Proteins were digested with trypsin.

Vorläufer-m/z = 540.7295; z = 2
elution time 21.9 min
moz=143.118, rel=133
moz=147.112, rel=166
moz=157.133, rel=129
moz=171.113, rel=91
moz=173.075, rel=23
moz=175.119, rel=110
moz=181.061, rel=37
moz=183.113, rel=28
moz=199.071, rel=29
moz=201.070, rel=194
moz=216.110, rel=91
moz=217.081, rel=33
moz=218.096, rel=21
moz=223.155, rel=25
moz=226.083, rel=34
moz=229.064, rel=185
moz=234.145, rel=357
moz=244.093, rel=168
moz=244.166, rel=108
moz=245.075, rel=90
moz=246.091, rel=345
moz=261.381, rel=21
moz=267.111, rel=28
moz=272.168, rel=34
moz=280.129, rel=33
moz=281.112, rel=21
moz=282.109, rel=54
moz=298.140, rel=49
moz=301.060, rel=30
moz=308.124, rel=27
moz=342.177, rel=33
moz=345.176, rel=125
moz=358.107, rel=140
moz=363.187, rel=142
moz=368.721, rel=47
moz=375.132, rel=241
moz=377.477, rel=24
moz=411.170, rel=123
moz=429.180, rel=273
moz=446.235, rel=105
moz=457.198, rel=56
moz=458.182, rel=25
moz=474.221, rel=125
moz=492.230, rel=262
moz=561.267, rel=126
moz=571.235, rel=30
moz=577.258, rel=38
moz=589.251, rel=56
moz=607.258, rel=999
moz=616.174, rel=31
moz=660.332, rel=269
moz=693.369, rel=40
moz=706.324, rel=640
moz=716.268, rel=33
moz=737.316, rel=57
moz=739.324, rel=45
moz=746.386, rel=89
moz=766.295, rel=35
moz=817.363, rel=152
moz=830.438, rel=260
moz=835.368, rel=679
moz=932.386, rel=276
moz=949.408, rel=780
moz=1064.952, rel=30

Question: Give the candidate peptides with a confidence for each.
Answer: MNEVDEESK - 99%

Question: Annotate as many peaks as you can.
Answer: y_5 = 607.258, y_8 = 949.408, y_7 = 835.368, y_6 = 706.324, y_2 = 234.145, b_2 = 246.091, y_8-NH3 = 932.386, y_4 = 492.230, b_3 = 375.132, b_2-NH3 = 229.064, int. NE = 244.093, y_1 = 147.112, y_7-H2O = 817.363, y_3 = 363.187, b_3-NH3 = 358.107, y_3-H2O = 345.176, y_4-H2O = 474.221, int. DE = 245.075, y_5-H2O = 589.251, int. NE-H2O = 226.083, int. ES = 217.081, int. ES-H2O = 199.071, a_2 = 218.096

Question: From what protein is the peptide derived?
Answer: Heat shock 70 kDa protein 6, chloroplastic (HSP70-6, Q9STW6), residues 153 to 161 (shared; other genes: 1).

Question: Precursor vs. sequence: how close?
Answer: The calculated value is m/z 540.7293, and the resulting error is +0.3 ppm.